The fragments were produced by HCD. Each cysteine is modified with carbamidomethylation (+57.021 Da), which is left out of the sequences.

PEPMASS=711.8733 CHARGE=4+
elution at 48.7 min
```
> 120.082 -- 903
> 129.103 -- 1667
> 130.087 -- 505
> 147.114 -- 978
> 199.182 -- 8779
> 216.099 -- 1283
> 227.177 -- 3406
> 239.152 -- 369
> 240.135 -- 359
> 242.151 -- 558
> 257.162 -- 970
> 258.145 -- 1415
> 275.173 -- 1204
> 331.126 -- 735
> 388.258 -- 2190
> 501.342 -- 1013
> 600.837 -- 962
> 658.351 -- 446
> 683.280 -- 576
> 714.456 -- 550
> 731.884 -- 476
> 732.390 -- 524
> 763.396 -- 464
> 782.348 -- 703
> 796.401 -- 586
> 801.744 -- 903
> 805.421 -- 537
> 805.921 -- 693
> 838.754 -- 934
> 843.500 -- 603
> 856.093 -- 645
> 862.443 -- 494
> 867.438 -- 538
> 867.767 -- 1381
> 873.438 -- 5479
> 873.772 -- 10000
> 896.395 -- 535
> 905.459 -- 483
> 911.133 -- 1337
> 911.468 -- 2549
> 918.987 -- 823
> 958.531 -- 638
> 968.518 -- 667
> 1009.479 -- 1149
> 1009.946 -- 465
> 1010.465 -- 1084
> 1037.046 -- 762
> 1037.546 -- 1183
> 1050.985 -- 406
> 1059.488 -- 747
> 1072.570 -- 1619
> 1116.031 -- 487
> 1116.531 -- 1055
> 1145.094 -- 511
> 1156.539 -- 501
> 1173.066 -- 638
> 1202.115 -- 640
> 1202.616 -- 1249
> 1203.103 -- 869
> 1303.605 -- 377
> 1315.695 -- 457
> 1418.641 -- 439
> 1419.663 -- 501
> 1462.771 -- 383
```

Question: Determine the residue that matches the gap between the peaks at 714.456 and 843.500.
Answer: The gap amounts to 129.044; the matching residue is glutamate (E) at residue mass 129.043.

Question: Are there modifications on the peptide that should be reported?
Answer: No modification to report.

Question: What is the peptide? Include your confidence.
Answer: ILSQDSQHVNLFFDKNDENVILQK
Conf.: very strong, 99%
Lower-ranked matches: none found

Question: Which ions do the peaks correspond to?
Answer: y1 (147.114); y2 (275.173); y3 (388.258); y4 (501.342); y6 (714.456); y7 (843.500); y8 (958.531); y9 (1072.570); y10++ (600.837); y11 (1315.695); y11++ (658.351); y12 (1462.771); y12++ (731.884); y13++ (805.421); y15++ (918.987); y16++ (968.518); y17++ (1037.046); y19+++ (763.396); y20++ (1202.115); y20+++ (801.744); y22+++ (873.438); y23+++ (911.133); b2 (227.177); y1-H2O (129.103); y1-NH3 (130.087); y2-H2O (257.162); y2-NH3 (258.145); a2 (199.182); int SQ (216.099); int LQ (242.151); int SQD (331.126); F immonium (120.082); y12++ 13C (732.390); y13++ 13C (805.921); y22+++ 13C (873.772); y23+++ 13C (911.468); y17++ 13C (1037.546); y20++ 13C (1202.616)

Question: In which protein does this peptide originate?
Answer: Centrosomal protein of 162 kDa (CEP162, Q5TB80), residues 394 to 417.

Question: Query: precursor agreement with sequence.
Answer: The expected m/z is 711.8686, making the error +6.6 ppm.

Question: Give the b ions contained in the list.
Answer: b2.